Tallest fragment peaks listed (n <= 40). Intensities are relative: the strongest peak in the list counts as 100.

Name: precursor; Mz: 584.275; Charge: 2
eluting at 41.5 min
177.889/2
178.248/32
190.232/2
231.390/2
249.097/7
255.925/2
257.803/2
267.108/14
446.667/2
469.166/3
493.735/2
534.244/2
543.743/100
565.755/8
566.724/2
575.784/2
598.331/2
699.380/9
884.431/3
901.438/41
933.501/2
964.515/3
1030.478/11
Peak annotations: 598.33: y_4, 699.38: y_5, 901.44: y_7, 1030.48: y_8, 267.11: b_2, 469.17: b_4, 493.74: b_8 2+, 249.10: b_2-H2O
First choice: HESDTLRFY (prob. 99%)
PTMs: none
Calculated mass: 1166.5356 Da
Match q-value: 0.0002
Observed mass: 1166.535 Da
Order taken from the database: S3-D4, L6-F8

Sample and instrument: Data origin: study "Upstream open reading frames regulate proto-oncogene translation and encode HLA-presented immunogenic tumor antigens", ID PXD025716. Organism of origin: Homo sapiens. The sample: material: CD34-enriched hematopoietic progenitor cells from mobilized blood; clinical group: benign (no hematological malignancy); extract: HLA class I peptides (W6/32 immunoaffinity); method: nano-LC-MS/MS, Orbitrap Fusion Lumos, CID, positive. Take into account that no protease digestion was applied to these peptides. Ions fragmented via CID.